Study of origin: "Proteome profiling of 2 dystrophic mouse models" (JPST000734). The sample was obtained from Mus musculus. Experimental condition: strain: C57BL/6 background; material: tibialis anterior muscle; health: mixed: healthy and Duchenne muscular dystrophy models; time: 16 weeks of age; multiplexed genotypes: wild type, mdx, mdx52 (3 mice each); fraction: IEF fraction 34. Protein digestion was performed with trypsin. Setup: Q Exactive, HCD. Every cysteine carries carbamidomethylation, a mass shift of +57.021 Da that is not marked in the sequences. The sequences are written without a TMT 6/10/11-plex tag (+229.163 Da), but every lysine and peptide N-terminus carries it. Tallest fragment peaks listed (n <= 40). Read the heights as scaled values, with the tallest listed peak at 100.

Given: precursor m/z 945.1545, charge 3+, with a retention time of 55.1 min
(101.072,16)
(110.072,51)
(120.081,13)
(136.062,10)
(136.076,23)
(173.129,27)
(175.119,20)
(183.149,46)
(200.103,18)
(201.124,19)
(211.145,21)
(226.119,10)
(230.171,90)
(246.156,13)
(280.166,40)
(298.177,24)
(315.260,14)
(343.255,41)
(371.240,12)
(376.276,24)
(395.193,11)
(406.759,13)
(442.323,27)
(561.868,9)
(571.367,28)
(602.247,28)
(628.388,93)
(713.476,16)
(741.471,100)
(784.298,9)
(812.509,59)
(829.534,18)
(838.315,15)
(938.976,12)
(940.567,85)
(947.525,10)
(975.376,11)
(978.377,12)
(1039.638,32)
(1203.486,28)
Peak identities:
b1 +L: 343.255
b2 +V: 442.323
b3 +E: 571.367
b4 +G: 628.388
b5 +L: 741.471
b6 +A: 812.509
b7 +Q: 940.567
b8 +V: 1039.638
b15²⁺: 938.976
a1: 315.260
a5: 713.476
internal LS-CO: 173.129
internal PL-CO: 183.149
internal AQ: 200.103
internal LS: 201.124
internal PL: 211.145
internal PQ: 226.119
internal PLS-H2O: 280.166
internal PLS: 298.177
imm Q: 101.072
imm H: 110.072
imm Y: 136.076
intact tag: 230.171
First choice: LVEGLAQVPQGHCEEHLDPLSIY (0.90)
Modifications: only the fixed ones | Theoretical neutral mass: 2832.4319 Da | Specificity: one end was not made by the enzyme | Order not shown by the fragments: P9-E15, H16-Y23